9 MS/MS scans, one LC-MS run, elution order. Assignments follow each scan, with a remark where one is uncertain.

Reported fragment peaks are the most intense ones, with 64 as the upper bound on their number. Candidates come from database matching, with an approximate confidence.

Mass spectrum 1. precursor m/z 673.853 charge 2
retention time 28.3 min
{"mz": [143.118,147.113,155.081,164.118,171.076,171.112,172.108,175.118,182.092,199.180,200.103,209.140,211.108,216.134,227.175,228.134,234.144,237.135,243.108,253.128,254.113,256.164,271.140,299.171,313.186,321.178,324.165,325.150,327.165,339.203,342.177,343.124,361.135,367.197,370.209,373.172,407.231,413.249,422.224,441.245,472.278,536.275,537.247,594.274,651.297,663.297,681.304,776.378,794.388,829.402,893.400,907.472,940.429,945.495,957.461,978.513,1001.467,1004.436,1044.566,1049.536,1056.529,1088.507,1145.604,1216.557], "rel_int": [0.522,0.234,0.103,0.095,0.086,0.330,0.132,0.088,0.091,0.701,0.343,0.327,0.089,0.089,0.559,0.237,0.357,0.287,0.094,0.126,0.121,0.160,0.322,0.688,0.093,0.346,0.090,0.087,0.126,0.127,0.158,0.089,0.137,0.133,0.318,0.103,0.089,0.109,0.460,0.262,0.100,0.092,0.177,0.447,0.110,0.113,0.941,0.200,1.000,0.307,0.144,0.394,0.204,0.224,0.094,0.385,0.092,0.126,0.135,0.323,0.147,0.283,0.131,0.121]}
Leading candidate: LLVQNQDEM[+15.9949]IK
Chance of being right: 90%
Other contenders: none in contention
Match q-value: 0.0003; Precursor neutral mass: 1345.691 Da; Stretches of unproven order: V3-Q4, N5-Q6, M9-I10
Annotated peaks: y1 = 147.113, a2 = 199.180, b2 = 227.175, y3 = 407.231, y4-CH4SO = 472.278, y4 = 536.275, y5 = 651.297, y7-CH4SO = 829.402, y7 = 893.400, y8-CH4SO = 957.461, y8-NH3 = 1004.436, y9-CH4SO = 1056.529

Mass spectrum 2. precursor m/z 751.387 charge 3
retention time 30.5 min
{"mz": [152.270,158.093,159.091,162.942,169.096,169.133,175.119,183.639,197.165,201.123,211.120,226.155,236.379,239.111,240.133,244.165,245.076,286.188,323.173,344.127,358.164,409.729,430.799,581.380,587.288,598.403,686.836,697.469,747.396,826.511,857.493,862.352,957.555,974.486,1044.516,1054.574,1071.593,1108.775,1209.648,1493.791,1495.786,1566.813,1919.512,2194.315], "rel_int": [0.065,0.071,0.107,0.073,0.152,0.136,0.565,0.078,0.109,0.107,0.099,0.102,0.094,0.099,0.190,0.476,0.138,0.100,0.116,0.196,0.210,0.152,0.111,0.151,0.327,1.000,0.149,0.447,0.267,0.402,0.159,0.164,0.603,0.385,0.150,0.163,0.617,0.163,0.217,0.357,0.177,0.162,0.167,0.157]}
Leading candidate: KLEDLC[+57.0215]PSTHNMEVPVVKR
Chance of being right: 90%
Other contenders: none in contention
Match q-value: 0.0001; Precursor neutral mass: 2251.139 Da; Stretches of unproven order: K1-C6, P7-T9, P15-K18
Annotated peaks: y1-NH3 = 158.093, y1 = 175.119, TH-CO internal = 211.120, TH internal = 239.111, ED internal = 245.076, y2-NH3 = 286.188, y5-NH3 = 581.380, y5 = 598.403, y6 = 697.469, y13++ = 747.396, y7 = 826.511, y8 = 957.555, b9 = 1044.516, y9-NH3 = 1054.574, y9 = 1071.593, y13 = 1493.791

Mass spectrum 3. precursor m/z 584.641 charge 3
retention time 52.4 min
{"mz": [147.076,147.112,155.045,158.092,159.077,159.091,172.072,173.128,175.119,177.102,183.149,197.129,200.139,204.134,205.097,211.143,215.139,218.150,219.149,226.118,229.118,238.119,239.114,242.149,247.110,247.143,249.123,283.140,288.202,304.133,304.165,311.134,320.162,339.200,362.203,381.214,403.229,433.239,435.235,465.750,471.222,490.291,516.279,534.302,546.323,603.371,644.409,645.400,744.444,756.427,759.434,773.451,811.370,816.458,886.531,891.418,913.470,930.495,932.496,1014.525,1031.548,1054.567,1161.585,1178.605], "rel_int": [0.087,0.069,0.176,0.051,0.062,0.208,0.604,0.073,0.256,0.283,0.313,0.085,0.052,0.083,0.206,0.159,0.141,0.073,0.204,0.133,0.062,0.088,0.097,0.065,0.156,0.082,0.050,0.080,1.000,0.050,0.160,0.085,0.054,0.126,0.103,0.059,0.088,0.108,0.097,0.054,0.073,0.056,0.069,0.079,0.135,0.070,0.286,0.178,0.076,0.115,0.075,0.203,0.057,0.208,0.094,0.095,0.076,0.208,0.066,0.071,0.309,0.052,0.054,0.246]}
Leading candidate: GNVGFVFTNGDLKDIR
Chance of being right: 99%
Other contenders: none in contention
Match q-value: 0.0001; Precursor neutral mass: 1750.901 Da; Stretches of unproven order: G1-N2, V3-V6, L12-K13
Annotated peaks: b2-NH3 = 155.045, y1-NH3 = 158.092, b2 = 172.072, y1 = 175.119, GF-CO internal = 177.102, GF internal = 205.097, FV-CO internal = 219.149, DL internal = 229.118, FV internal = 247.143, FT internal = 249.123, y2 = 288.202, VGF internal = 304.165, b4-NH3 = 311.134, y3 = 403.229, y8++ = 465.750, y9++ = 516.279, y5 = 644.409, y6 = 759.434, y7 = 816.458, y8-NH3 = 913.470, y8 = 930.495, y9-NH3 = 1014.525, y9 = 1031.548, y10-NH3 = 1161.585, y10 = 1178.605

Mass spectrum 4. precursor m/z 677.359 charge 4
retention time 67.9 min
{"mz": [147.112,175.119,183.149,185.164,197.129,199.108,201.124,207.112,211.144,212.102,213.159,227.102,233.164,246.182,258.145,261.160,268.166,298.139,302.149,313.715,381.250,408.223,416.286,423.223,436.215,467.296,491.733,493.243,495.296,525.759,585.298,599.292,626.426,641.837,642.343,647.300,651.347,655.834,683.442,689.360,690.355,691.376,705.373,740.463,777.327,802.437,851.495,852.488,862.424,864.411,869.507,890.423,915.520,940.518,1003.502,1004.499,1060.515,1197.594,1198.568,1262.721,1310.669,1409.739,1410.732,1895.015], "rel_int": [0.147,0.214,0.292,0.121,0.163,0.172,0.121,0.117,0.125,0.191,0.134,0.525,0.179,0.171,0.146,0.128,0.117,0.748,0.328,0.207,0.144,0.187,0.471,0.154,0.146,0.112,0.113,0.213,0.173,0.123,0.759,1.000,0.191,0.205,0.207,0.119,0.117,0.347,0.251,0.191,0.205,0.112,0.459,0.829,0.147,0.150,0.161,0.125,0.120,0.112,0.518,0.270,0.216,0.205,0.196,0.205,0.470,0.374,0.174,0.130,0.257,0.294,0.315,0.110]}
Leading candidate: FSGGSHGFLIGHIVPEAMEGGPIGLVK
Chance of being right: 99%
Other contenders: none in contention
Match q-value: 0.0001; Precursor neutral mass: 2705.407 Da; Stretches of unproven order: F1-F8, P15-M18, P22-I23, G24-L25
Annotated peaks: y1 = 147.112, PI-CO internal = 183.149, IV-CO internal = 185.164, VP internal = 197.129, PE-CO internal = 199.108, a2 = 207.112, PI internal = 211.144, GGP internal = 212.102, IV internal = 213.159, PE internal = 227.102, FL-CO internal = 233.164, y2 = 246.182, FL internal = 261.160, GPI internal = 268.166, PEA internal = 298.139, y6++ = 313.715, PIGL internal = 381.250, y4 = 416.286, b10-H2O++ = 493.243, b12++ = 599.292, y6 = 626.426, b13++ = 655.834, y7 = 683.442, y14-NH3++ = 690.355, b14++ = 705.373, y8 = 740.463, b8 = 777.327, y9-H2O = 851.495, y9-NH3 = 852.488, a9 = 862.424, y9 = 869.507, b9 = 890.423, b10 = 1003.502, b10 isotope = 1004.499, b11 = 1060.515, b12 = 1197.594, b13 = 1310.669, b14 = 1409.739, b14 isotope = 1410.732

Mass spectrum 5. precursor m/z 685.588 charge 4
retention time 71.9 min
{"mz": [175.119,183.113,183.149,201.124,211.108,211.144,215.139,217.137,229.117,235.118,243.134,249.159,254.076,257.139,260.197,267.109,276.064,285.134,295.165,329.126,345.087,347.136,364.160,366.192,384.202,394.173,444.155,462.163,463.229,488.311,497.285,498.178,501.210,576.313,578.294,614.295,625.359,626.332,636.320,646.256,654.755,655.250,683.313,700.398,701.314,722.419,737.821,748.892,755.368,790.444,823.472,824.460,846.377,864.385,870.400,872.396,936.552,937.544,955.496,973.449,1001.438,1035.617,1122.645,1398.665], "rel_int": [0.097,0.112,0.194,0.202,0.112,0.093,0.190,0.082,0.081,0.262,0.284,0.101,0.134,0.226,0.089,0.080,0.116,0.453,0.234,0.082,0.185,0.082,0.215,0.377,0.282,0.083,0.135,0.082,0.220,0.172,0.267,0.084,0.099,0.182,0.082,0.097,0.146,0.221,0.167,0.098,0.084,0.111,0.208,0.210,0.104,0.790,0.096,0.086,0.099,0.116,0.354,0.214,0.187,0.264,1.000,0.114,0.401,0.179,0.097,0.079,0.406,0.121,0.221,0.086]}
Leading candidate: HFVLEEDMLEVDC[+57.0215]SVLTPHEVLK
Chance of being right: 99%
Other contenders: none in contention
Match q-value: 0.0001; Precursor neutral mass: 2738.323 Da; Stretches of unproven order: H1-F2, L9-E10, V11-C13, E20-V21, L22-K23
Annotated peaks: EV-CO internal = 201.124, EV-H2O internal = 211.108, LT internal = 215.139, EV internal = 229.117, PH internal = 235.118, LE internal = 243.134, a2 = 257.139, y2 = 260.197, HE internal = 267.109, DC[+57.0215] internal = 276.064, b2 = 285.134, C[+57.0215]SV-H2O internal = 329.126, C[+57.0215]SV internal = 347.136, PHE internal = 364.160, b3-H2O = 366.192, b3 = 384.202, VDC[+57.0215]S internal = 462.163, PHEV internal = 463.229, y4 = 488.311, b4 = 497.285, PHEVL internal = 576.313, y5 = 625.359, b5 = 626.332, y6 = 722.419, y13++ = 748.892, b6 = 755.368, y7 = 823.472, b7 = 870.400, y8 = 936.552, a8 = 973.449, b8 = 1001.438, y9 = 1035.617, y10 = 1122.645

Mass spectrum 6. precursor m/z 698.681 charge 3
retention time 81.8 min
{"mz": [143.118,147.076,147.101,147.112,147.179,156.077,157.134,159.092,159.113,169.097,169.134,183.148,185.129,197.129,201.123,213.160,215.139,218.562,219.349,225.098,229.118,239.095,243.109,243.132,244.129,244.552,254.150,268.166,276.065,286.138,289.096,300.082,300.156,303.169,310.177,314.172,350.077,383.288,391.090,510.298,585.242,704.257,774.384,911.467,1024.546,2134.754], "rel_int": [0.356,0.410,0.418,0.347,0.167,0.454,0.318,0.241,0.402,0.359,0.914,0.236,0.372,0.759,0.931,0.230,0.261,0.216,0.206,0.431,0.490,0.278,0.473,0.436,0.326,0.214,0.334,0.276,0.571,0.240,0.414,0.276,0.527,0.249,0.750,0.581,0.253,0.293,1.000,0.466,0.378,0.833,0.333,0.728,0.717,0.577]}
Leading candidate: DC[+57.0215]DLEAVAPVLC[+57.0215]AGITVYK
Chance of being right: 90%
Other contenders: none in contention
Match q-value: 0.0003; Precursor neutral mass: 2093.021 Da; Stretches of unproven order: D1-C2, L4-A6, V7-V10, C12-I15, T16-V17
Annotated peaks: y2-NH3++ = 147.076, y1 = 147.112, VAP internal = 268.166, b2 = 276.065, C[+57.0215]AG internal = 289.096, EAV internal = 300.156, y2 = 310.177, LEA internal = 314.172, b3 = 391.090, y4 = 510.298, b6 = 704.257, y8 = 911.467, y9 = 1024.546

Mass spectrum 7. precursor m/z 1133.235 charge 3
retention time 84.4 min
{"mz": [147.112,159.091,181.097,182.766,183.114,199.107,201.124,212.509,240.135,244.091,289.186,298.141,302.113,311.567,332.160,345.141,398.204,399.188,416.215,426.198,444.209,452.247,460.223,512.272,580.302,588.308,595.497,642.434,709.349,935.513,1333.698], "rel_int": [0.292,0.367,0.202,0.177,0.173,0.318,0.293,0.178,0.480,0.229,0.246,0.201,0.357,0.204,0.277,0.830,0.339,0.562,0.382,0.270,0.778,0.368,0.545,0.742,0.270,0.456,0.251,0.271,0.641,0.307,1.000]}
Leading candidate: VTGADVPTPYAQKLEEMSFPTEALIEQYAAK
Chance of being right: 90%
Other contenders: none in contention
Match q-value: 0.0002; Precursor neutral mass: 3396.683 Da; Stretches of unproven order: V1-T2, G3-D5, V6-F19, P20-A23
Annotated peaks: y1 = 147.112, PT-H2O internal = 181.097, b2-H2O = 183.114, PT internal = 199.107, b2 = 201.124, b3-H2O = 240.135, GAD internal = 244.091, y3 = 289.186, PYA internal = 332.160, TGAD internal = 345.141, PTEA internal = 399.188, a5 = 416.215, b5-H2O = 426.198, b5 = 444.209, y4 = 452.247, PTEAL internal = 512.272, y5 = 580.302, PYAQK internal = 588.308, y6 = 709.349, y8 = 935.513, y12 = 1333.698

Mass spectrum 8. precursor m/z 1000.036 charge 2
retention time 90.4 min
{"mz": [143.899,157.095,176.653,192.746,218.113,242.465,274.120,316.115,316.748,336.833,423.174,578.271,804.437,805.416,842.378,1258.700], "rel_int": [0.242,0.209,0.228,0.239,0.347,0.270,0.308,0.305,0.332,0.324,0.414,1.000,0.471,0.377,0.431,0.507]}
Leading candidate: LDGVDQLNNILLIGMTNR
Chance of being right: 60%
Other contenders: none in contention
Precursor neutral mass: 1998.057 Da
Annotated peaks: y5 = 578.271, y7 = 804.437, y11 = 1258.700

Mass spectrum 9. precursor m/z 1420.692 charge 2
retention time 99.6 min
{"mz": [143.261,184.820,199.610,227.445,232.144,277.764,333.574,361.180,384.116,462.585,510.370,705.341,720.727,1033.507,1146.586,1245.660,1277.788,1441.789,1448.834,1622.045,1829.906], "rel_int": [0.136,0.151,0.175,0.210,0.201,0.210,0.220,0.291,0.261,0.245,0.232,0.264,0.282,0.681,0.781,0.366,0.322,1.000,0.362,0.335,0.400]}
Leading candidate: ELLSSYGFDGDNTPVVLGSALC[+57.0215]ALEGR
Chance of being right: 90%
Other contenders: none in contention
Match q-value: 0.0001; Precursor neutral mass: 2839.369 Da; Stretches of unproven order: E1-T13, P14-V15, G18-L21, C22-L24, G26-R27
Annotated peaks: y2 = 232.144, y3 = 361.180, y6 = 705.341, y10 = 1033.507, y11 = 1146.586, y12 = 1245.660, y14 = 1441.789

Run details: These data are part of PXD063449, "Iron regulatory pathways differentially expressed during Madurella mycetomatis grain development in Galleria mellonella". The sample was prepared from Madurella mycetomatis. Experimental condition: strain: MM55; material: mycelia; treatment: iron limitation; time: 7 days; medium: iron-deplete yeast nitrogen base with glucose and glutamine, pH 6.5; extract: SDS lysate, FASP tryptic digest. The enzyme used for digestion was trypsin. Acquired on Q Exactive with HCD.